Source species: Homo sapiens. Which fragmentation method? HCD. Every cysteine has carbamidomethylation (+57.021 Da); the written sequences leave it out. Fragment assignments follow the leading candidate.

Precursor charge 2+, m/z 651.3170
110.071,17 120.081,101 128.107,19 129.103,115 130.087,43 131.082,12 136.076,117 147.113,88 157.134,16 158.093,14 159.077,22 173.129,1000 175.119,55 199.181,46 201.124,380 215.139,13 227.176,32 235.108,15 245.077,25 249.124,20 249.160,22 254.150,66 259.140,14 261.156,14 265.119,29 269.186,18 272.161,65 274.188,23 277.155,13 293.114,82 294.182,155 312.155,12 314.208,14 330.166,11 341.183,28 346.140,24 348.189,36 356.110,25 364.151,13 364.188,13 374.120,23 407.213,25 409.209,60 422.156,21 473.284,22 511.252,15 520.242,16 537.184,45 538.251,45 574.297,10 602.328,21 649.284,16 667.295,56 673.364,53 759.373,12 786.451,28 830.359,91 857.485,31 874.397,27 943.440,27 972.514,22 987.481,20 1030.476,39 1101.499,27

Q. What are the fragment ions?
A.
ion	m/z
a2	173.129
b2	201.124
y2	294.182
imm(Y)	136.076
y1-H2O	129.103
imm(F)	120.081
y6	830.359
y1	147.113
internal-YE	293.114
b3-H2O	254.150
b3	272.161
y3	409.209
y5	667.295
y4	538.251
internal-YEED	537.184
y1-NH3	130.087
y8	1030.476
internal-YE-CO	265.119
b4-H2O	341.183
y7	943.440
internal-ED	245.077
internal-EED-H2O	356.110
internal-EED	374.120
internal-AS	159.077
internal-YEE	422.156
y4-H2O	520.242
y5-H2O	649.284
internal-SLY	364.188
y2-NH3	277.155
internal-AS-CO	131.082

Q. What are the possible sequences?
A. SLASLYEEDFK, 0.99

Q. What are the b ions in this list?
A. b2 and b3.